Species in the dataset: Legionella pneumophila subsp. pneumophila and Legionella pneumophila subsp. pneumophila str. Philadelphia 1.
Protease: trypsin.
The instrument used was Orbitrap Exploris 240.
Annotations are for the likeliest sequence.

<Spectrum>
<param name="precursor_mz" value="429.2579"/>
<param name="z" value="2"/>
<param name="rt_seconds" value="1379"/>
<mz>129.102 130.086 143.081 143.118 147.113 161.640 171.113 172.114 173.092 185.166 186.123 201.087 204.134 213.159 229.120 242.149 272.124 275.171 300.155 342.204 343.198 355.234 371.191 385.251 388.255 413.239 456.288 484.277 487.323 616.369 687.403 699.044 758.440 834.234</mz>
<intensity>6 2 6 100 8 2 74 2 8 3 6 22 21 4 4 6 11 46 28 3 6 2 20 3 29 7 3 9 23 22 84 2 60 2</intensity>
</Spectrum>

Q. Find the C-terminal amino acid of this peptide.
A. Lysine, i.e. K.

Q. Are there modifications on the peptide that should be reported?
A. No, none.

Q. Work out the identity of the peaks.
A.
147.113	y1+
204.134	y2+
275.171	y3+
388.255	y4+
487.323	y5+
616.369	y6+
687.403	y7+
758.440	y8+
171.113	b2+
242.149	b3+
371.191	b4+
129.102	y1-H2O+
130.086	y1-NH3+
186.123	y2-H2O+
143.118	a2+
343.198	a4+
143.081	internal AA
173.092	internal AE-CO
185.166	internal VI-CO
201.087	internal AE
213.159	internal VI
229.120	internal EV
272.124	internal AAE
300.155	internal AEV
342.204	internal EVI
413.239	internal AEVI
172.114	b2+ M+1

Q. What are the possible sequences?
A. VAAEVIAGK
P(correct): 0.99
Close rivals: n/a

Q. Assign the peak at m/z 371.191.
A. What appears at m/z 371.191 is b4+, namely the first 4 residues (VAAE), charge 1+.

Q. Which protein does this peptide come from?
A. Dihydrolipoyl dehydrogenase (lpdA, Q5ZVD8, Legionella pneumophila), residues 335 to 343.